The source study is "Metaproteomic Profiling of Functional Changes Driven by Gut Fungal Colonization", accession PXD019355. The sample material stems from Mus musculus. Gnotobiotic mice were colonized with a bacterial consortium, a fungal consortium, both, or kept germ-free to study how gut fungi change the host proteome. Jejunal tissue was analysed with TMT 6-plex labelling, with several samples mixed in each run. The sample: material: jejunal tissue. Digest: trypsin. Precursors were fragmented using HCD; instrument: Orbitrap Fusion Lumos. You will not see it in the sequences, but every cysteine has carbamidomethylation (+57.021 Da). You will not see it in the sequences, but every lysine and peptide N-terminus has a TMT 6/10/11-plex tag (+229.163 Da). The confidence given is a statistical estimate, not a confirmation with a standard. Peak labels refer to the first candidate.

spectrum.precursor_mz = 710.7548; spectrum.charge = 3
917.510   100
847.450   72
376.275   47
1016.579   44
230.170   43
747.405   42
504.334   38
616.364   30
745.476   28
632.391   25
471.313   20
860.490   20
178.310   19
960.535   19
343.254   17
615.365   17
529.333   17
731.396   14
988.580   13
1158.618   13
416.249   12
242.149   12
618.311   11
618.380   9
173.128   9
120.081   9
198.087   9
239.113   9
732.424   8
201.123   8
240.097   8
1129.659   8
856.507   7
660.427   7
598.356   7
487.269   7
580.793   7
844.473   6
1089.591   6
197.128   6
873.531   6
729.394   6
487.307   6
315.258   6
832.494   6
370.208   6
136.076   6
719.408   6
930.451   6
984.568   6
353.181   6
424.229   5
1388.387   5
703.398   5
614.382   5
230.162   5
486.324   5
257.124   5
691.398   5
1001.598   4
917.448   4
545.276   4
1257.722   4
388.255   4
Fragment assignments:
376.275: y(1) +K
504.334: y(2) +Q
632.391: y(3) +Q
745.476: y(4) +L
873.531: y(5) +Q
1001.598: y(6) +Q
416.249: b(1) +W
529.333: b(2) +L
616.364: b(3) +S
747.405: b(4) +M
860.490: b(5) +L
917.510: b(6) +G
1016.579: b(7) +V
1129.659: b(8) +I
1257.722: b(9) +Q
486.324: y(2)-H2O
487.307: y(2)-NH3
614.382: y(3)-H2O
615.365: y(3)-NH3
856.507: y(5)-NH3
984.568: y(6)-NH3
598.356: b(3)-H2O
729.394: b(4)-H2O
388.255: a(1)
719.408: a(4)
832.494: a(5)
988.580: a(7)
173.128: int. LS-CO
201.123: int. LS
242.149: int. IQ
257.124: int. QQ
370.208: int. IQQ
230.170: whole tag
ID: WLSMLGVIQQLQQK, probability 0.99
Formula: C92[13C]8H166N22[15N]2O24S; Cleavages seen: 13 of 13; Cleavage: one end was not made by the enzyme